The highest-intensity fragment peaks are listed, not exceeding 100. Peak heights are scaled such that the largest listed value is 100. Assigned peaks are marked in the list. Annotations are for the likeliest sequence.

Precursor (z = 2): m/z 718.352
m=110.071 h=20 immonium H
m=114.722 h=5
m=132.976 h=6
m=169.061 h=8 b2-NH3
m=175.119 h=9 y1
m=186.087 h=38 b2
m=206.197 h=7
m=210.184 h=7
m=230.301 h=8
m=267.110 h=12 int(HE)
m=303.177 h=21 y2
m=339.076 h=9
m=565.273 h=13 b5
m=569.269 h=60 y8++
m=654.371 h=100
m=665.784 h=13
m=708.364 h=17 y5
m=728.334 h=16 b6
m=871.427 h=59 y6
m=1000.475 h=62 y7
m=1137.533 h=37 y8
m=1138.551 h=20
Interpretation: GQIHEYYLEQR, probability 99%
Calculated mass: 1434.6892 Da
Cleavages seen: 7 of 10
Protein: Testis-specific Y-encoded-like protein 6 (TSPYL6, Q8N831)
Residues: 231-241
Protein's organism: Homo sapiens
Residues the ladder does not order: G1-Q2, Y7-E9

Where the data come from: The material is from Homo sapiens. The peptide ions were fragmented by HCD.